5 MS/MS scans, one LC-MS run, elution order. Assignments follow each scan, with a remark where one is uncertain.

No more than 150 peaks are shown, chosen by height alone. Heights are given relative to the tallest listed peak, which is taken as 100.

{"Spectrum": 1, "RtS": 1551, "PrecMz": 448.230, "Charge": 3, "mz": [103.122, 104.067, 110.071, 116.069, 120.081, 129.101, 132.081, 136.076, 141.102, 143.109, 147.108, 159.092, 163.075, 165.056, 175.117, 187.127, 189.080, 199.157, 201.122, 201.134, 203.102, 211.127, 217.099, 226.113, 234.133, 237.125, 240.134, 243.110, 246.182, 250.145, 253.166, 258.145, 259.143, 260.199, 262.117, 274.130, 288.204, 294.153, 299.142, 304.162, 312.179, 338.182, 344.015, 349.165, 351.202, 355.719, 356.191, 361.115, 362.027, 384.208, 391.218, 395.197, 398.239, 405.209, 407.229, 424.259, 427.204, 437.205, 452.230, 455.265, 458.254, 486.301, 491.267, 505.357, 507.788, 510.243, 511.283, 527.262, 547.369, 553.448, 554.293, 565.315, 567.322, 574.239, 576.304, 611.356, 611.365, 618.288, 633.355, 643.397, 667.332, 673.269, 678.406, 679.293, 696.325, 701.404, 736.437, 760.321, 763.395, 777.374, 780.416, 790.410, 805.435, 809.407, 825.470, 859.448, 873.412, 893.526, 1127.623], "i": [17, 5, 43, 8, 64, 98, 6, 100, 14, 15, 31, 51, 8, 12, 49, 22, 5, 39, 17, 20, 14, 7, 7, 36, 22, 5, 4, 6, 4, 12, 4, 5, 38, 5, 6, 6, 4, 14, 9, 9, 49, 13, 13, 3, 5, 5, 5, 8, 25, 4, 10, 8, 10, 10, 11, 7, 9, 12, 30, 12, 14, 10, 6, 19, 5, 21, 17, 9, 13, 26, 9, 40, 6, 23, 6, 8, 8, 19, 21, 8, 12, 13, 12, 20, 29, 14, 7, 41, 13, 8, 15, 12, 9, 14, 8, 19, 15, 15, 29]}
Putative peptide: QNIILWM[+15.9949]DHR at M+1
Confidence: confident
PTMs: oxidation on M7
Cleavages seen: 9 of 9
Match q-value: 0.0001
What each peak is: 110.071: Imm-H, 159.092: Imm-W, 175.117: y1, 243.110: b2, 312.179: y2, 338.182: b3-H2O, 356.191: b3, 405.209: y9^3, 427.204: y3, 437.205: y6^2, 510.243: y4-CH4SO, 574.239: y4, 696.325: y5-CH4SO, 760.321: y5, 809.407: y6-CH4SO, 873.412: y6

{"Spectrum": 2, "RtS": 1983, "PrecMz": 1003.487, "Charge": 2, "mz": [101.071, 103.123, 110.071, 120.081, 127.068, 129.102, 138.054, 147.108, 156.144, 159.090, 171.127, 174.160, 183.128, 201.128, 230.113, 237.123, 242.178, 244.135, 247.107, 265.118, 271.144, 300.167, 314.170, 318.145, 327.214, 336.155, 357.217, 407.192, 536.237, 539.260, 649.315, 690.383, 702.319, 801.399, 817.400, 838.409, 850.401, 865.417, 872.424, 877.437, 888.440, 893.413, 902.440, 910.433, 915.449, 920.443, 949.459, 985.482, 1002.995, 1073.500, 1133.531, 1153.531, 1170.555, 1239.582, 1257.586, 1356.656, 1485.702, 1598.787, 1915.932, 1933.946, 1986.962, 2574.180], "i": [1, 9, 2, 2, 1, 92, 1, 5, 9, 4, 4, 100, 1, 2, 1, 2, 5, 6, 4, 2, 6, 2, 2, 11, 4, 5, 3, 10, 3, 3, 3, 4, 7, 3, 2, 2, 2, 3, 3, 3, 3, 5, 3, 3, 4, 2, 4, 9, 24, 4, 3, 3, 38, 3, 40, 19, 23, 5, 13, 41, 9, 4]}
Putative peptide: YTAAIEVSPSNAVYYSNR at M+1
Confidence: confident
PTMs: none
Cleavages seen: 12 of 17
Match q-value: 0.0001
What each peak is: 237.123: a2, 247.107: b2-H2O, 265.118: b2, 314.170: internal-AIE, 318.145: b3-H2O, 336.155: b3, 407.192: b4, 539.260: y4, 649.315: b6, 702.319: y5, 801.399: y6, 817.400: b8-H2O, 872.424: y7, 1073.500: y9, 1133.531: b11, 1153.531: y10-NH3, 1170.555: y10, 1239.582: y11-H2O, 1257.586: y11, 1356.656: y12, 1485.702: y13, 1598.787: y14

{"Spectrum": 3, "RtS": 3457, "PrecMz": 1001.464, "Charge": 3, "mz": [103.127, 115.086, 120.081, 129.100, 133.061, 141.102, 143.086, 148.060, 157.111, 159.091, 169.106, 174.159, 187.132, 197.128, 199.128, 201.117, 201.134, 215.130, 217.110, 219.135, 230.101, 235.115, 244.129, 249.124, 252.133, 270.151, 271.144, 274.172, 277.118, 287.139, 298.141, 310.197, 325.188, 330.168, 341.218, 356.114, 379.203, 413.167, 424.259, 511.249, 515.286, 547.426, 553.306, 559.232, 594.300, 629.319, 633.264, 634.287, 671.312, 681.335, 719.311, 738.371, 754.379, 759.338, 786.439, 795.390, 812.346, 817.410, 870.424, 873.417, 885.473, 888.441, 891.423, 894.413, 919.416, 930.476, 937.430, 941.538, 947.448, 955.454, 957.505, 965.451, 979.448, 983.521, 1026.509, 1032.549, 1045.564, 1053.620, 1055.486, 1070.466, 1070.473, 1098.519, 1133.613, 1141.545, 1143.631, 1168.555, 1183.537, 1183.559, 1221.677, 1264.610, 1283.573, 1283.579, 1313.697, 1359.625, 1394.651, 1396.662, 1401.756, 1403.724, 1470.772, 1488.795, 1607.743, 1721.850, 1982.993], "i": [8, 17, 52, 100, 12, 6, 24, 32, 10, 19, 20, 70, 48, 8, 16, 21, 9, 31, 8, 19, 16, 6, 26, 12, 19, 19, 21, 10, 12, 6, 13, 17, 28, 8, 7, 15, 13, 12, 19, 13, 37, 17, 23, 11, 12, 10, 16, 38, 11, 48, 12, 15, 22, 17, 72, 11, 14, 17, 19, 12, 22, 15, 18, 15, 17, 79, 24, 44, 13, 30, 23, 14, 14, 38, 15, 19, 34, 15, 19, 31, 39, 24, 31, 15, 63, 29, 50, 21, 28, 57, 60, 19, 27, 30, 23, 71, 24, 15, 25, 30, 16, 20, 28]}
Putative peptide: AAAPEADEGKDIDIPNLVEGQTFEEDVE at M+1
Confidence: likely
What each peak is: 115.086: a2, 120.081: Imm-F, 148.060: y1, 511.249: b6, 795.390: b16-H2O^2, 812.346: b9, 1168.555: b12, 1283.573: b13, 1394.651: y12, 1396.662: b14, 1607.743: b16

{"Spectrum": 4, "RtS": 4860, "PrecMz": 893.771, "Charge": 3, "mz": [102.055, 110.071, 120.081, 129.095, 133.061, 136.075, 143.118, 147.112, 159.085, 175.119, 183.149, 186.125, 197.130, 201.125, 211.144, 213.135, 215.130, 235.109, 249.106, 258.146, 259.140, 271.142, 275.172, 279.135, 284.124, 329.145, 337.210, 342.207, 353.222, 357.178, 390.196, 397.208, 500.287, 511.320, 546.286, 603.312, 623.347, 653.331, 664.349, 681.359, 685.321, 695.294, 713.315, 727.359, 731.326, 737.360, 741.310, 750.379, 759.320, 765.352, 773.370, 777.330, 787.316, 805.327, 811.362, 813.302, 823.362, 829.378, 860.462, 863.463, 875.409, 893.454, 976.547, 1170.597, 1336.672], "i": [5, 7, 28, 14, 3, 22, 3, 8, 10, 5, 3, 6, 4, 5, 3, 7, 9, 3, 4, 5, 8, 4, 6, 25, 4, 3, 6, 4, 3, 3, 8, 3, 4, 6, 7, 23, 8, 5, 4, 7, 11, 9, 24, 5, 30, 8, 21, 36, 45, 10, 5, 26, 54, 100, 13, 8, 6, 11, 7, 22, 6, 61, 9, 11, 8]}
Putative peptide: VAYSLFFEN[+0.9840]GNVDSGTLLFGGVDQK at M+1
Confidence: likely
Next best: VAYSLFFENGN[+0.9840]VDSGTLLFGGVDQK at M+1, unlikely
What each peak is for the leading candidate: 102.055: Imm-E, 120.081: Imm-F, 136.075: Imm-Y, 143.118: a2, 147.112: y1, 258.146: y2-NH3, 271.142: internal-GNV, 275.172: y2, 329.145: internal-NVD, 390.196: y3, 546.286: y5, 603.312: y6, 681.359: b6, 750.379: y7, 863.463: y8, 976.547: y9, 1336.672: y13

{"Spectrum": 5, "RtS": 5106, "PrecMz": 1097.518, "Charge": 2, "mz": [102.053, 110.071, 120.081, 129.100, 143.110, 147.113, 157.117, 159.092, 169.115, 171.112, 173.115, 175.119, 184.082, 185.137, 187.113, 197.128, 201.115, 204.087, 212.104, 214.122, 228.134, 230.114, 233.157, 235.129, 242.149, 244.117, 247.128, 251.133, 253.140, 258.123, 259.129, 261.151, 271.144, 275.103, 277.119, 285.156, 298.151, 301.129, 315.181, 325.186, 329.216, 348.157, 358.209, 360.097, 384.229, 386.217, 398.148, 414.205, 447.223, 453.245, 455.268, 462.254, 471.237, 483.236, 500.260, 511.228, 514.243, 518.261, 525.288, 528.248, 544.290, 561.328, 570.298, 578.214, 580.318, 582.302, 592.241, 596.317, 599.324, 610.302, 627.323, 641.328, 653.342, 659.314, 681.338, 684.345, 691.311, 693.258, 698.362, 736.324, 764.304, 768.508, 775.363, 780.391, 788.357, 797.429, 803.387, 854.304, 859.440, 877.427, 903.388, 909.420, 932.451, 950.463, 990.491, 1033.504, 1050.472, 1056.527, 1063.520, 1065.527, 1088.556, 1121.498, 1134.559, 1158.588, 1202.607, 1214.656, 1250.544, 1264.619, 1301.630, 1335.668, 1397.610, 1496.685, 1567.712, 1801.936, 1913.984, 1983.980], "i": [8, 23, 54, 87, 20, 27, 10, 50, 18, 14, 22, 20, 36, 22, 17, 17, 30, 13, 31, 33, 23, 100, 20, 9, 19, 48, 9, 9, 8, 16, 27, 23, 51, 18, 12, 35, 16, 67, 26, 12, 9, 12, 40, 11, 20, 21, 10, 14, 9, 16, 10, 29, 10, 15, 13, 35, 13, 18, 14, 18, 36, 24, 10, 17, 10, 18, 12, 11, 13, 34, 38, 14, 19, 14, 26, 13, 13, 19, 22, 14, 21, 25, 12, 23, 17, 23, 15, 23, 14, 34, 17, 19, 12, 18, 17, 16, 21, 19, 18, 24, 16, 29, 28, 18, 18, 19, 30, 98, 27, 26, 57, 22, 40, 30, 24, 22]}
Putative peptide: GWGINVAVFEAFDEDWKPN
Confidence: confident
PTMs: none
Cleavages seen: 14 of 18
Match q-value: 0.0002
What each peak is: 120.081: Imm-F, 159.092: Imm-W, 212.104: y2-H2O, 230.114: y2, 285.156: internal-GIN, 301.129: b3, 348.157: internal-FEA, 358.209: y3, 447.223: internal-AVFE, 471.237: internal-WGIN, 500.260: a5, 511.228: b5-NH3, 528.248: b5, 544.290: y4, 610.302: b6-NH3, 627.323: b6, 659.314: y5, 681.338: b7-NH3, 698.362: b7, 775.363: y13-H2O^2, 780.391: b8-NH3, 788.357: y6, 797.429: b8, 903.388: y7, 1050.472: y8, 1056.527: b10-NH3, 1121.498: y9, 1250.544: y10, 1397.610: y11, 1496.685: y12, 1567.712: y13

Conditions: Enzyme used for proteolysis: trypsin.